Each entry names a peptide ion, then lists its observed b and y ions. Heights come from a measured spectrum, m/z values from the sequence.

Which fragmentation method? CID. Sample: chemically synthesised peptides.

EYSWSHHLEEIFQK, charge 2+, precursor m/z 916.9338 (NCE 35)
275.17 4 y_2
380.15 4 b_3
422.24 41 y_3
453.75 1 y_7 2+
520.73 4 b_8 2+
535.32 31 y_4
566.22 1 b_4
585.25 6 b_9 2+
590.81 6 y_9 2+
634.33 13 y_10 2+
649.78 31 b_10 2+
653.26 1 b_5
664.37 36 y_5
706.32 44 b_11 2+
727.36 21 y_11 2+
770.88 100 y_12 2+
779.85 36 b_12 2+
790.32 16 b_6
793.41 31 y_6
843.88 79 b_13 2+
852.41 57 y_13 2+
906.49 26 y_7
927.37 14 b_7
1040.46 21 b_8
1043.55 74 y_8
1169.50 24 b_9
1180.61 44 y_9
1267.64 40 y_10
1298.54 36 b_10
1411.63 53 b_11
1453.72 4 y_11
1540.75 17 y_12
1558.70 27 b_12
1686.75 4 b_13

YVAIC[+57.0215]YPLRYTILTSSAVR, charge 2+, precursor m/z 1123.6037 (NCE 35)
334.18 13 b_3
345.22 5 y_3
432.26 11 y_4
447.26 8 b_4
519.29 21 y_5
555.81 5 y_10 2+
568.80 3 b_9 2+
607.29 8 b_5
620.34 29 y_6
633.86 11 y_11 2+
690.40 5 y_12 2+
700.86 5 b_11 2+
733.42 84 y_7
738.93 13 y_13 2+
757.40 11 b_12 2+
770.35 16 b_6
813.94 21 b_13 2+
820.46 63 y_14 2+
846.50 37 y_8
864.46 21 b_14 2+
867.41 13 b_7
900.48 42 y_15 2+
907.98 5 b_15 2+
947.55 47 y_9
951.50 5 b_16 2+
957.02 39 y_16 2+
980.49 45 b_8
987.01 47 b_17 2+
992.54 50 y_17 2+
1042.07 32 y_18 2+
1110.62 100 y_10
1136.59 29 b_9
1266.72 8 y_11
1299.66 16 b_10
1379.80 11 y_12
1400.70 39 b_11
1476.85 16 y_13
1513.79 61 b_12
1626.87 42 b_13
1639.92 5 y_14
1727.92 24 b_14
1799.95 5 y_15
1814.95 13 b_15
1901.98 11 b_16
1973.02 21 b_17

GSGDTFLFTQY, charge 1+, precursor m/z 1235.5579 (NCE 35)
411.19 3 y_3
558.26 5 y_4
565.23 6 b_6
671.34 15 y_5
678.31 38 b_7
818.41 18 y_6
825.38 70 b_8
919.46 2 y_7
926.43 39 b_9
1054.48 100 b_10
1091.50 6 y_9
1178.54 6 y_10

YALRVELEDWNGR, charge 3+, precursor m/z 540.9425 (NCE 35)
175.12 9 y_1
232.14 8 y_2
235.11 19 b_2
252.65 4 b_4 2+
266.63 8 y_4 2+
302.18 4 b_5 2+
324.15 16 y_5 2+
346.18 29 y_3
348.19 9 b_3
366.71 16 b_6 2+
388.67 6 y_6 2+
423.25 30 b_7 2+
445.21 14 y_7 2+
487.77 57 b_8 2+
504.29 19 b_4
509.73 4 y_8 2+
532.26 49 y_4
545.28 5 b_9 2+
559.27 6 y_9 2+
603.36 13 b_5
637.32 56 y_10 2+
638.32 42 b_10 2+
647.29 77 y_5
693.86 100 y_11 2+
695.34 23 b_11 2+
723.85 8 b_12 2+
729.38 43 y_12 2+
732.40 37 b_6
776.33 28 y_6
845.49 24 b_7
889.42 9 y_7
974.53 11 b_8
1089.56 6 b_9

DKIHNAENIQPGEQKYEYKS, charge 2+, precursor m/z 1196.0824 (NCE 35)
397.21 2 y_3
494.27 6 b_4
526.25 3 y_4
608.32 3 b_5
679.35 7 b_6
689.31 7 y_5
792.39 5 y_13 2+
808.39 13 b_7
817.41 6 y_6
851.93 2 b_15 2+
892.43 1 y_15 2+
922.44 8 b_8
933.46 4 b_16 2+
945.47 10 y_7
949.45 3 y_16 2+
997.98 35 b_17 2+
1017.98 19 y_17 2+
1035.52 32 b_9
1074.51 17 y_8
1079.51 36 b_18 2+
1131.53 6 y_9
1138.57 65 y_19 2+
1143.56 100 b_19 2+
1163.58 95 b_10
1228.58 90 y_10
1260.63 2 b_11
1317.65 3 b_12
1356.64 7 y_11
1446.70 15 b_13
1469.73 6 y_12
1574.76 7 b_14
1583.77 13 y_13
1702.85 8 b_15
1712.81 5 y_14
1783.85 6 y_15
1865.91 2 b_16
1897.89 7 y_16
1994.96 3 b_17

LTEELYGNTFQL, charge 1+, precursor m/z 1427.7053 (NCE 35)
473.22 3 b_4
586.31 4 b_5
622.32 3 y_5
679.34 23 y_6
749.37 17 b_6
806.39 9 b_7
842.40 49 y_7
920.44 40 b_8
955.49 19 y_8
1021.48 45 b_9
1084.53 11 y_9
1168.55 90 b_10
1213.57 9 y_10
1296.61 100 b_11
1314.62 4 y_11

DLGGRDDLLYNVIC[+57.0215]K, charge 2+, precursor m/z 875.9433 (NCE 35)
307.14 25 y_2
420.23 19 y_3
421.70 2 b_8 2+
499.26 3 b_5
519.30 7 y_4
559.78 5 b_10 2+
614.29 13 b_6
616.80 10 b_11 2+
626.82 1 y_10 2+
633.34 16 y_5
666.33 17 b_12 2+
704.87 2 y_11 2+
729.32 31 b_7
733.38 3 y_12 2+
761.89 13 y_13 2+
796.40 21 y_6
802.89 2 b_14 2+
818.43 100 y_14 2+
842.40 11 b_8
909.49 9 y_7
955.48 37 b_9
1022.57 26 y_8
1118.55 31 b_10
1137.60 9 y_9
1232.59 24 b_11
1252.62 4 y_10
1331.66 40 b_12
1444.74 64 b_13
1604.77 7 b_14

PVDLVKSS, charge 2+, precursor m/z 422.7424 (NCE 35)
193.08 10 y_2
197.13 32 b_2
312.16 25 b_3
321.18 11 y_3
326.71 5 b_6 2+
370.22 13 b_7 2+
374.22 5 y_7 2+
524.31 22 b_5
533.33 11 y_5
648.36 100 y_6
652.40 16 b_6
739.43 3 b_7
747.42 11 y_7

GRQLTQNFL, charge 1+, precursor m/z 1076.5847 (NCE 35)
342.19 13 b_3
455.27 13 b_4
521.27 27 y_4
556.32 13 b_5
622.32 20 y_5
684.38 33 b_6
798.42 100 b_7
863.46 7 y_7
945.49 100 b_8
1019.56 13 y_8

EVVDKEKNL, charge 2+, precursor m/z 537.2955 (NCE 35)
229.12 33 b_2
246.14 25 y_2
373.71 17 y_6 2+
374.24 17 y_3
414.73 25 b_7 2+
423.24 83 y_7 2+
443.21 17 b_4
471.75 100 b_8 2+
472.77 50 y_8 2+
503.28 17 y_4
631.38 33 y_5
700.35 8 b_6
746.40 58 y_6
828.45 50 b_7
845.47 75 y_7

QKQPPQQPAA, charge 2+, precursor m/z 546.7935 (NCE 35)
257.16 5 b_2
258.14 36 y_3
385.22 34 b_3
386.20 16 y_4
466.75 4 b_8 2+
482.76 2 y_9 2+
502.27 45 b_9 2+
514.26 55 y_5
611.31 23 y_6
707.38 9 b_6
708.37 100 y_7
835.44 18 b_7
836.43 38 y_8
964.52 5 y_9

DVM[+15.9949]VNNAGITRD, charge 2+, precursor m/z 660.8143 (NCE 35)
215.10 2 b_2
290.15 13 y_2
362.14 32 b_3
391.19 69 y_3
461.21 16 b_4
480.25 2 y_9 2+
504.28 13 y_4
553.77 100 y_10 2+
561.30 46 y_5
575.25 8 b_5
594.30 62 b_11 2+
603.30 20 y_11 2+
632.34 29 y_6
689.29 14 b_6
746.38 22 y_7
760.33 25 b_7
817.35 5 b_8
860.42 62 y_8
930.43 37 b_9
959.49 41 y_9
1031.48 10 b_10
1106.53 10 y_10